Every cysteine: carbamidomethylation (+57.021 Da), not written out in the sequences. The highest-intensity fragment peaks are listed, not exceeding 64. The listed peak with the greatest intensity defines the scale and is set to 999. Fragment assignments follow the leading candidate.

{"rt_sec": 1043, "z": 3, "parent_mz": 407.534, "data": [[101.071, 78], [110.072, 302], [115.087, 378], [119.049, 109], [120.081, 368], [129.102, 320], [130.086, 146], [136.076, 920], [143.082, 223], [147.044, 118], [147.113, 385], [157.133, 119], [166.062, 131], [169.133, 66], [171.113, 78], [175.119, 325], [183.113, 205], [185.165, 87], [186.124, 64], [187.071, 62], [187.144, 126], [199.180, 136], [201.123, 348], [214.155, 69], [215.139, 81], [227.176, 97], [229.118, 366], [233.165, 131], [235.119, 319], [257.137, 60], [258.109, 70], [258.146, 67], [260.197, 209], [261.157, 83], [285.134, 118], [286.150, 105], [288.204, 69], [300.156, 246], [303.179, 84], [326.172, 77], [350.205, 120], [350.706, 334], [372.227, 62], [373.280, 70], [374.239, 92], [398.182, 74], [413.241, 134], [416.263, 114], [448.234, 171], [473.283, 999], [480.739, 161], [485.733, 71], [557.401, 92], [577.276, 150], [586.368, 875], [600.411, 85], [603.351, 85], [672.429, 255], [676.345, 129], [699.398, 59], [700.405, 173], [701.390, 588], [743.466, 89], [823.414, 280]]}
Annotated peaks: 175.12 is y1 +R, 288.20 is y2 +L, 448.23 is y3 +C, 577.28 is y4 +E, 676.35 is y5 +V, 823.41 is y6 +F, 480.74 is y7^2+ +H, 398.18 is b3 +YPH, 110.07 is imm. H, 120.08 is imm. F, 136.08 is imm. Y
Top candidate: YPHFVECLR
Estimated confidence: confident, 99%
Lower-ranked matches: nothing close
Matched intensity: 23%
Cleavages seen: 7 of 8
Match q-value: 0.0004
From protein: Ferric/cupric reductase transmembrane component 1 (FRE1, P32791)
Protein positions: 543-551
Precursor neutral mass: 1219.580 Da
Order not shown by the fragments: Y1-P2

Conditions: Taxonomy: Saccharomyces cerevisiae. The sample: material: affinity-purified protein complexes from cell lysate; medium: YPD rich medium; time: grown to OD600 1.0; extract: anti-FLAG or IgG bead affinity purification, on-bead trypsin digest. The protease used was trypsin. Instrument = Q Exactive HF; fragmentation = HCD.